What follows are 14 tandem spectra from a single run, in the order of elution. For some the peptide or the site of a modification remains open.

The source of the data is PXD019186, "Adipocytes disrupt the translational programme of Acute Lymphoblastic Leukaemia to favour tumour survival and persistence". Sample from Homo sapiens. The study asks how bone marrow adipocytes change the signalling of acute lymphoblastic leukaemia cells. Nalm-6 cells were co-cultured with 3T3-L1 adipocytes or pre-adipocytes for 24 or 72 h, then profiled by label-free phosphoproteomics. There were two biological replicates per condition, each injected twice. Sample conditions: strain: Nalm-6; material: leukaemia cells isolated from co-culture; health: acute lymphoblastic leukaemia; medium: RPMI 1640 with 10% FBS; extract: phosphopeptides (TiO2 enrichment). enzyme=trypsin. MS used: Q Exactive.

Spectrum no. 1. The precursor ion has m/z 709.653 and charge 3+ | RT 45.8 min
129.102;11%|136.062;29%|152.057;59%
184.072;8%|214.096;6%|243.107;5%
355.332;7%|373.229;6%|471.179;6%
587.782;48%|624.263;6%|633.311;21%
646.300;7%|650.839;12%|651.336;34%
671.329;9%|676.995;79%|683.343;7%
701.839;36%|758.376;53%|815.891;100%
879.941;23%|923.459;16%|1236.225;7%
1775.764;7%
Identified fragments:
mz,ion
587.782,y9^2+
701.839,y11^2+
758.376,y12^2+
815.891,y13^2+
879.941,y14^2+
923.459,y15^2+
184.072,b3-98
676.995,p-98^3+
243.107,internal NQ
Assignment: GGS[Phospho]SKDLLDNQSQEEQRR, 0.85

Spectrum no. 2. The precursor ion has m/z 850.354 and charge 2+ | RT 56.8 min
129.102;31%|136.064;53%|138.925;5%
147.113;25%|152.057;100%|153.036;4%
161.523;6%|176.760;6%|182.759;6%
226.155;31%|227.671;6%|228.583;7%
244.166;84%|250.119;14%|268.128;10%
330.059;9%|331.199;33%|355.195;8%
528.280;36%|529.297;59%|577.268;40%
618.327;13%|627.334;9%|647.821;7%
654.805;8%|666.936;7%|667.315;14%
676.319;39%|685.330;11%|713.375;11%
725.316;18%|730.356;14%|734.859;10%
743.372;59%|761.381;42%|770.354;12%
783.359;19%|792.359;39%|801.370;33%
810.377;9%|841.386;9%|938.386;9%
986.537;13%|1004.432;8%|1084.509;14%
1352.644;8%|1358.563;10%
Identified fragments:
mz,ion
147.113,y1
244.166,y2
331.199,y3
529.297,y5
1084.509,y9
725.316,y12^2+
1004.432,b8
129.102,y1-18
226.155,y2-18
761.381,y7-98
986.537,y9-98
577.268,y10-98^2+
676.319,y12-98^2+
743.372,b7-98
1358.563,b12-98
801.370,p-98^2+
Assignment: YSPTS[Phospho]PKYS[Phospho]PTSPK, 0.98

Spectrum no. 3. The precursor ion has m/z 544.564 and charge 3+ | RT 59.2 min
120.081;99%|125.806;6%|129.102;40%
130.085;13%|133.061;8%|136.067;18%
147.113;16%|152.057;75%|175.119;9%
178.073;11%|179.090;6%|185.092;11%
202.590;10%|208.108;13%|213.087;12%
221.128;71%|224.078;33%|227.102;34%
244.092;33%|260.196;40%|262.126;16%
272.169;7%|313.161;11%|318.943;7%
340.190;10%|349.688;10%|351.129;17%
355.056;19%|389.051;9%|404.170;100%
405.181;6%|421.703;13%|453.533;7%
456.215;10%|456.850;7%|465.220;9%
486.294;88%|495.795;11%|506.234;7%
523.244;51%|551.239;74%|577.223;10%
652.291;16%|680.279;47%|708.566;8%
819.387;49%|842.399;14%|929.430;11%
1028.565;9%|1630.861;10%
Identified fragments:
mz,ion
147.113,y1
260.196,y2
486.294,y4
349.688,y6^2+
404.170,b3
202.590,b3^2+
551.239,b4
680.279,b5
129.102,y1-18
130.085,y1-17
523.244,a4
185.092,internal PD-28
213.087,internal PD
227.102,internal PE
120.081,imm. F
Assignment: RSC[Carbamidomethyl]FESS[Phospho]PDPELK, 0.75; or RSC[Carbamidomethyl]FES[Phospho]SPDPELK, 0.20

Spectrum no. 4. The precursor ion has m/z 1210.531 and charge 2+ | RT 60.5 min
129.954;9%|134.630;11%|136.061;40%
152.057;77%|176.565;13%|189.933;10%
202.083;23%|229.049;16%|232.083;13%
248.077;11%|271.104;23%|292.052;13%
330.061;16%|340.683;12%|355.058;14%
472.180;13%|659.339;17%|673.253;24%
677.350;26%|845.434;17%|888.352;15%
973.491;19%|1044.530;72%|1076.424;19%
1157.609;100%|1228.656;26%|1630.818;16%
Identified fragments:
mz,ion
677.350,b7
845.434,b9
973.491,b11
1044.530,b12
1157.609,b13
1228.656,b14
202.083,y2-98
659.339,b7-18
Assignment: KSVSTSSPAGAAIASTSGASNNSSS[Phospho]N, 0.45; or KSVSTSSPAGAAIASTSGAS[Phospho]NNSSSN, 0.10; or KSVSTSSPAGAAIASTSGASNNS[Phospho]SSN, 0.10; or KSVSTSSPAGAAIASTS[Phospho]GASNNSSSN, 0.10

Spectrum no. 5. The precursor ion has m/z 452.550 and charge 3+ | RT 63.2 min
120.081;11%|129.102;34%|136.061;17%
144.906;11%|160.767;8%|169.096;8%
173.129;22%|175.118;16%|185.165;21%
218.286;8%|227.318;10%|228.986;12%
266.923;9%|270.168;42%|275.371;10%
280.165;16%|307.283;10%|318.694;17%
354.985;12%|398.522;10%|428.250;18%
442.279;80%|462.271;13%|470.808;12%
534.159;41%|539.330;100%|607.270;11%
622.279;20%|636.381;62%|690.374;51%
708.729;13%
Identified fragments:
mz,ion
175.118,y1
442.279,y4
539.330,y5
270.168,y5^2+
636.381,y6
318.694,y6^2+
534.159,b5-18
622.279,b7-98
169.096,internal PA
462.271,internal PPPGL
Assignment: AES[Phospho]PSPAPPPGLR, 0.45; or AESPS[Phospho]PAPPPGLR, 0.40

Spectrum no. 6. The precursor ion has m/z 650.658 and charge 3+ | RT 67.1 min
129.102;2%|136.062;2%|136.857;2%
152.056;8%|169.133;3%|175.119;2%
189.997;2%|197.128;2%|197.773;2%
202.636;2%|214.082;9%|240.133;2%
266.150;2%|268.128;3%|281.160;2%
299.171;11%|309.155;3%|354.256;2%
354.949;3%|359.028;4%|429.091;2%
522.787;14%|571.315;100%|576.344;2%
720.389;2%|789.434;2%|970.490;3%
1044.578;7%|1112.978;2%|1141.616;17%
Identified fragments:
mz,ion
175.119,y1
789.434,y7
1044.578,y10
522.787,y10^2+
1141.616,y11
571.315,y11^2+
214.082,b3-98
169.133,internal PV-28
197.128,internal PV
Assignment: S[Phospho]SGLSTPVPPSAGHLAHVR, 0.25; or SSGLST[Phospho]PVPPSAGHLAHVR, 0.25; or SS[Phospho]GLSTPVPPSAGHLAHVR, 0.20; or SSGLS[Phospho]TPVPPSAGHLAHVR, 0.15

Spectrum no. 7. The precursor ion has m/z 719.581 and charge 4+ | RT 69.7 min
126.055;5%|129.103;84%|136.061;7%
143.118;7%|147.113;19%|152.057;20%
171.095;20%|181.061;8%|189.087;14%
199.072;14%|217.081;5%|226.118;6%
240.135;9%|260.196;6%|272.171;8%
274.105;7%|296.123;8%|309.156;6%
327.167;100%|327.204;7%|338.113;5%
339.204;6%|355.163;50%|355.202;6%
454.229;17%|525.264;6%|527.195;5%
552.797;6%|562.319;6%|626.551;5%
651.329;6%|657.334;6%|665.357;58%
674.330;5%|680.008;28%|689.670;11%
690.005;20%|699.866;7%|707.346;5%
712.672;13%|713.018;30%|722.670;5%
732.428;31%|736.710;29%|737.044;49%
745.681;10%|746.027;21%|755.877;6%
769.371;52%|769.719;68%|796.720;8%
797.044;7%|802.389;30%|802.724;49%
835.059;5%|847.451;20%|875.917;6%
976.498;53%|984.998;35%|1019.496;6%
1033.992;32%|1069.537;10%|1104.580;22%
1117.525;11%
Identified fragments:
mz,ion
147.113,y1
260.196,y2
562.319,y5
732.428,y7
847.451,y8
976.498,y9
1104.580,y10
552.797,y10^2+
665.357,y12^2+
1033.992,y18^2+
689.670,y18^3+
835.059,y22^3+
217.081,b2
274.105,b3
129.103,y1-18
699.866,y13-98^2+
984.998,y18-98^2+
199.072,b2-18
355.163,b4-18
454.229,b5-18
525.264,b6-18
189.087,a2
327.204,internal GVVA
338.113,internal AVS[Phospho]
690.005,y18^3+ M+1
Assignment: ESGVVAVS[Phospho]PEKSES[Phospho]PQKEDGLSSQLK, 0.90; or ESGVVAVS[Phospho]PEKS[Phospho]ESPQKEDGLSSQLK, 0.05

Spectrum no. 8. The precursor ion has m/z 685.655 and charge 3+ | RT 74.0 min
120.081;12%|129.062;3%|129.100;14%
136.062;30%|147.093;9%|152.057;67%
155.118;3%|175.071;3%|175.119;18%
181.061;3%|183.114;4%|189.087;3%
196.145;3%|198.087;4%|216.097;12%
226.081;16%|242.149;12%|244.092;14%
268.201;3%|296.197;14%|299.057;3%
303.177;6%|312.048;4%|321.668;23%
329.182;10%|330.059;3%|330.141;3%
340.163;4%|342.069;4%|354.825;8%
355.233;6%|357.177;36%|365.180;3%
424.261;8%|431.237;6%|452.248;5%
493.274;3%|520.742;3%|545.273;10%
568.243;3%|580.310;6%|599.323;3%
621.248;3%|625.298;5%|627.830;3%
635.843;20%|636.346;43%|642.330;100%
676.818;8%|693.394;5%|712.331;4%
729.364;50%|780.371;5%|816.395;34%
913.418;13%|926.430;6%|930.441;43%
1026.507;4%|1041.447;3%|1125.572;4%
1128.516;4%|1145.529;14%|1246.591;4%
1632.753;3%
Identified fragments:
mz,ion
175.119,y1
303.177,y2
431.237,y3
545.273,y4
642.330,y5
321.668,y5^2+
729.364,y6
365.180,y6^2+
816.395,y7
930.441,y8
1145.529,y10
175.071,b2
342.069,b3
568.243,b5
625.298,y5-17
712.331,y6-17
913.418,y8-17
520.742,y9-18^2+
244.092,b3-98
357.177,b4-98
189.087,internal TS
198.087,internal SQ-18
216.097,internal SQ
242.149,internal IQ
330.141,internal SQN
340.163,internal PNQ
355.233,internal LIQ
Assignment: SSS[Phospho]LIQLTSQNSSPNQQR, 0.90; or S[Phospho]SSLIQLTSQNSSPNQQR, 0.05

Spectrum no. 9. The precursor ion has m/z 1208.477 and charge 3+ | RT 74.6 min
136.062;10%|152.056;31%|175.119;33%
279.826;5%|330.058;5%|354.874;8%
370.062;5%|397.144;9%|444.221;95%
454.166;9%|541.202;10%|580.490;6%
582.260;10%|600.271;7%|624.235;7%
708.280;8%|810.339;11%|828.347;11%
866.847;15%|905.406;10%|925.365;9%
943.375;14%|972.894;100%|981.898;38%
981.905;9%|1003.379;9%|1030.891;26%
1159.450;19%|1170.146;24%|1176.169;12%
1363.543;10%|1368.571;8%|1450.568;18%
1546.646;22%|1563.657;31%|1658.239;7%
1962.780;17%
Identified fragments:
mz,ion
175.119,y1
444.221,y4
1003.379,y9
1030.891,y19^2+
397.144,b4
454.166,b5
541.202,b6
828.347,b9
943.375,b10
1159.450,b12
1363.543,b14
1450.568,b15
1563.657,b16
600.271,y6-98
905.406,y9-98
1962.780,y19-98
981.898,y19-98^2+
624.235,b7-18
810.339,b9-18
925.365,b10-18
Assignment: DSGHGSTSVDSEGFSIPDTGSHC[Carbamidomethyl]SSEYAASS[Phospho]PGDR, 0.80; or DSGHGSTSVDSEGFSIPDTGSHC[Carbamidomethyl]SSEYAAS[Phospho]SPGDR, 0.10

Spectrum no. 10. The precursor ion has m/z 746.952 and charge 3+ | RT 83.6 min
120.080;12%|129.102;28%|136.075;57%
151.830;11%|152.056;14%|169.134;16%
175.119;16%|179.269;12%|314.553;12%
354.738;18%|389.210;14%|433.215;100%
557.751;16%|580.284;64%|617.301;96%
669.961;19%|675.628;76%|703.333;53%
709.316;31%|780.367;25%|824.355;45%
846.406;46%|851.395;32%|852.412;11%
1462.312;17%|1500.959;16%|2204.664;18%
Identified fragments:
mz,ion
175.119,y1
433.215,y4
580.284,y5
709.316,y6
824.355,y7
617.301,b5
780.367,b6
851.395,b7
120.080,imm. F
136.075,imm. Y
Assignment: RFPTDYAS[Phospho]TS[Phospho]EDEFGSNR, 0.40; or RFPTDYAS[Phospho]T[Phospho]SEDEFGSNR, 0.25; or RFPTDYAST[Phospho]S[Phospho]EDEFGSNR, 0.20

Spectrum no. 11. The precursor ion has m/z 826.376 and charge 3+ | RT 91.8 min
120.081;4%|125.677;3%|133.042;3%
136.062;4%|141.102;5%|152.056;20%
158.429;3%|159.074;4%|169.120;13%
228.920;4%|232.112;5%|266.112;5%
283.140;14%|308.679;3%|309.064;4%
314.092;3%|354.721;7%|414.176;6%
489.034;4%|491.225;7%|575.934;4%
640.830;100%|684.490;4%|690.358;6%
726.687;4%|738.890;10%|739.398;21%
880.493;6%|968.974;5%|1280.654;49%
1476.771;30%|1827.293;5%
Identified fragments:
mz,ion
880.493,y8
1280.654,y12
640.830,y12^2+
690.358,y13^2+
1476.771,y14
738.890,y14^2+
283.140,b3-98
414.176,b4-98
133.042,imm. C(cam)
Assignment: S[Phospho]VNMTEC[Carbamidomethyl]VPVPSSEHVAEIVGR, 0.90

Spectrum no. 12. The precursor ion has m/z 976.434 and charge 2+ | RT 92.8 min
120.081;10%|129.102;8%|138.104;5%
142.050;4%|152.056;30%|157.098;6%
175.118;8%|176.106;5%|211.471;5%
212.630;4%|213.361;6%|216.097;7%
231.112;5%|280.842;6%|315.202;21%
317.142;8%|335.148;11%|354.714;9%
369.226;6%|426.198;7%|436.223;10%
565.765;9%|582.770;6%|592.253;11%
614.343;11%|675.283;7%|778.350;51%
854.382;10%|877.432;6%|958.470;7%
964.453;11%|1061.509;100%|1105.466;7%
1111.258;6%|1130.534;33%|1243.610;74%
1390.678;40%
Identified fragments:
mz,ion
175.118,y1
335.148,y2
592.253,y4
778.350,y6
877.432,y7
964.453,y8
1061.509,y9
317.142,y2-18
1130.534,y10-98
565.765,y10-98^2+
1243.610,y11-98
231.112,b2-18
1390.678,b14-98
216.097,internal SGA
120.081,imm. F
Assignment: FTSGAFLS[Phospho]PSVSVQEC[Carbamidomethyl]R, 0.99

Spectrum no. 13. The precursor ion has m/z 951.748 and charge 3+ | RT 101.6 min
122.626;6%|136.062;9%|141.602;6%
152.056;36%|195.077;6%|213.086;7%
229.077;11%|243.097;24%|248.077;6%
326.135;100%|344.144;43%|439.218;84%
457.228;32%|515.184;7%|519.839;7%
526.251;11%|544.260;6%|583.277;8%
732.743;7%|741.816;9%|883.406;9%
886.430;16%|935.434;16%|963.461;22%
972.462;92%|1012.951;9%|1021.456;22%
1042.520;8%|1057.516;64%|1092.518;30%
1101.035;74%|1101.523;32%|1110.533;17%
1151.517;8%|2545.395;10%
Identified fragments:
mz,ion
243.097,b2
344.144,b3
457.228,b4
544.260,b5
935.434,y20-98^2+
1021.456,y22-98^2+
326.135,b3-18
439.218,b4-18
526.251,b5-18
583.277,b6-18
Assignment: [Acetyl]-AETLSGLGDSGAAGAAALSSAS[Phospho]S[Phospho]ETGTRR, 0.05; or [Acetyl]-AETLSGLGDSGAAGAAALSS[Phospho]ASS[Phospho]ETGTRR, 0.05; or [Acetyl]-AETLSGLGDSGAAGAAALSS[Phospho]AS[Phospho]SETGTRR, 0.05; or [Acetyl]-AETLSGLGDSGAAGAAALS[Phospho]SAS[Phospho]SETGTRR, 0.05

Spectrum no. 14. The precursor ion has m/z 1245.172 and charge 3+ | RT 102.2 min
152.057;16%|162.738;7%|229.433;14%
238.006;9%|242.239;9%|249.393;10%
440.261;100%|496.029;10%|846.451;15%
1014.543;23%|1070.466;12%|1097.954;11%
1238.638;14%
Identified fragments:
mz,ion
440.261,y4
846.451,y8
1014.543,y10
1238.638,y12
Assignment: DQS[Phospho]PPEDSGESEADLEC[Carbamidomethyl]S[Phospho]FAAIHSPAPPPDPAPR, 0.15; or DQS[Phospho]PPEDSGES[Phospho]EADLEC[Carbamidomethyl]SFAAIHSPAPPPDPAPR, 0.10; or DQS[Phospho]PPEDS[Phospho]GESEADLEC[Carbamidomethyl]SFAAIHSPAPPPDPAPR, 0.10; or DQS[Phospho]PPEDSGESEADLEC[Carbamidomethyl]SFAAIHS[Phospho]PAPPPDPAPR, 0.05